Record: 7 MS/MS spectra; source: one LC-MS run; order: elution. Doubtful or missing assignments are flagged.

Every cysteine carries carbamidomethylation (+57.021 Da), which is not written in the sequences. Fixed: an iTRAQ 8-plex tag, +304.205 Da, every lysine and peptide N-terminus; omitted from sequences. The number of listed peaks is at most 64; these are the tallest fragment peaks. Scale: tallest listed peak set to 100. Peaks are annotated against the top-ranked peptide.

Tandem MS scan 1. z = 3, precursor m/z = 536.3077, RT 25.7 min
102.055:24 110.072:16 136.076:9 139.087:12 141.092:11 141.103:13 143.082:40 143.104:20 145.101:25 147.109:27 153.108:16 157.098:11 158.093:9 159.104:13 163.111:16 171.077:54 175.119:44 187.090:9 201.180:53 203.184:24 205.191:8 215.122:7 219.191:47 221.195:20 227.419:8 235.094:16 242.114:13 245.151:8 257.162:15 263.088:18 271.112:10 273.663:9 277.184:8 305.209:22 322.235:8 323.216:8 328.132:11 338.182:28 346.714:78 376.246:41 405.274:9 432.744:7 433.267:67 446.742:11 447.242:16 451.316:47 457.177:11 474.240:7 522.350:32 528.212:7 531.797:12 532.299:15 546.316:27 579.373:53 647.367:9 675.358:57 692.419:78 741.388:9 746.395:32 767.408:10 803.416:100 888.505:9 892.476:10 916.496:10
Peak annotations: no assignments
Best candidate: no reliable match

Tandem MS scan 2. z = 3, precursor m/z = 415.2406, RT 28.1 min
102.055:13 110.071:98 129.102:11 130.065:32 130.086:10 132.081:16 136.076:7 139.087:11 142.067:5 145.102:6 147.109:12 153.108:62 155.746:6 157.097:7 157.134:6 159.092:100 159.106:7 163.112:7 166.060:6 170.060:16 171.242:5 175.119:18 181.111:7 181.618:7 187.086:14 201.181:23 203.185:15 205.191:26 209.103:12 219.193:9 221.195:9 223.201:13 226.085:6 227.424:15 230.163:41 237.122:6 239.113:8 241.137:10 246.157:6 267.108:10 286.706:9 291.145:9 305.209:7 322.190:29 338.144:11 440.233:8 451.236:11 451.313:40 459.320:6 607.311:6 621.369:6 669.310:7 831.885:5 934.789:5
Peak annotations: no assignments
Best candidate: unidentified

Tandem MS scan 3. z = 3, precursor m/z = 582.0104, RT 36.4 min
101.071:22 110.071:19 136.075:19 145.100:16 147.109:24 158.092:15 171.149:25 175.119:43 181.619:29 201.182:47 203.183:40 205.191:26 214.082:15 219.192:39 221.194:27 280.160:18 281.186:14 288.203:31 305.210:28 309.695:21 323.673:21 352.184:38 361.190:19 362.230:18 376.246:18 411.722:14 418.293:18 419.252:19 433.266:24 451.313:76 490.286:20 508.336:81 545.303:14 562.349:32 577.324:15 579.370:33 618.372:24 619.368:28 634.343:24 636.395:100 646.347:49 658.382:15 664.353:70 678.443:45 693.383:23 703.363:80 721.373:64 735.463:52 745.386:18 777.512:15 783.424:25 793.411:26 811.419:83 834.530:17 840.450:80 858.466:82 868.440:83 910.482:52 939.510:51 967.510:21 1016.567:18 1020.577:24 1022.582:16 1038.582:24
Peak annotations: no assignments
Best candidate: unassigned

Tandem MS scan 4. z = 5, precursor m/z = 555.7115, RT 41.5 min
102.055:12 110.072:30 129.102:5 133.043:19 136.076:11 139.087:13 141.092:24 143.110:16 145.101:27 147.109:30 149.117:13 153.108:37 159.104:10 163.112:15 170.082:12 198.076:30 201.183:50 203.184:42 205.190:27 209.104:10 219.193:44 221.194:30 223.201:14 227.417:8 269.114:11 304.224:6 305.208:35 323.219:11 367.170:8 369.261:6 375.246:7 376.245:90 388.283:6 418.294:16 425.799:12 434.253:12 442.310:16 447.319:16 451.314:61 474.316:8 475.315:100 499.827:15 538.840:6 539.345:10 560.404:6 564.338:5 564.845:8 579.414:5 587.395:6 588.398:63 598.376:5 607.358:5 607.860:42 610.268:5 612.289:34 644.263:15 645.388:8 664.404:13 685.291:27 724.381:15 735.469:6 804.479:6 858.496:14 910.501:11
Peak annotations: no assignments
Best candidate: no reliable match

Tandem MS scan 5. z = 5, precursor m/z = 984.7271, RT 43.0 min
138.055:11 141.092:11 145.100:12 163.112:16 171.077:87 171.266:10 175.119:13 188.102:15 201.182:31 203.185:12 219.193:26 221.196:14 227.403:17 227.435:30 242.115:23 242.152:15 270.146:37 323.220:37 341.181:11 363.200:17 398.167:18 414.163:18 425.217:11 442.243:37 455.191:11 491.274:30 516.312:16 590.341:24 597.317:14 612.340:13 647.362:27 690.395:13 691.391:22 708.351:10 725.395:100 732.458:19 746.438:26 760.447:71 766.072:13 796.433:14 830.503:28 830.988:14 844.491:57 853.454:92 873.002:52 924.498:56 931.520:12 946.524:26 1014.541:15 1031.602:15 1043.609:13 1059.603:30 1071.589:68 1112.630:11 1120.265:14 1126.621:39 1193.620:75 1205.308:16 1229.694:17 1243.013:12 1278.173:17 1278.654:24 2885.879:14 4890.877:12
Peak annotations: no assignments
Best candidate: no peptide assigned

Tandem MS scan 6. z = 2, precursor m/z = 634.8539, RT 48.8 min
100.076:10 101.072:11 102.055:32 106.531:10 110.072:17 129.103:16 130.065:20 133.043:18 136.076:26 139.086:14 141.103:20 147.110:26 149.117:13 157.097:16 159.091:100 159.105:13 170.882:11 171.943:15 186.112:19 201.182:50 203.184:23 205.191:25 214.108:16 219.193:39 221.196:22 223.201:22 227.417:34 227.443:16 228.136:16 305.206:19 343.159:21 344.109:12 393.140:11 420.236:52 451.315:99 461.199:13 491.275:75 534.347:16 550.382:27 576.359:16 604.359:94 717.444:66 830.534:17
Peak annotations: no assignments
Best candidate: none found

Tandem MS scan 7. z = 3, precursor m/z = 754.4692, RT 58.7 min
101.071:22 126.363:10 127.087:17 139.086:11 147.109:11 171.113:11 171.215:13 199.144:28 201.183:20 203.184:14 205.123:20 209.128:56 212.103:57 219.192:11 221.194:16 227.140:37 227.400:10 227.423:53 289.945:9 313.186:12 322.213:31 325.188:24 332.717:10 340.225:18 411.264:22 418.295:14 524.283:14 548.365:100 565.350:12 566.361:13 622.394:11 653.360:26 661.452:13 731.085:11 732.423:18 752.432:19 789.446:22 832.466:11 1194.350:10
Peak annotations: no assignments
Best candidate: no confident match

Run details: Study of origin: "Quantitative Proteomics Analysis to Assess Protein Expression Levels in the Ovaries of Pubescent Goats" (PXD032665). Source organism: Capra hircus. The sample: strain: Anhui white goat; material: ovary; itraq mix: prepubertal and pubertal ovaries. Protein digestion was performed with trypsin. Spectra were acquired on Q Exactive HF.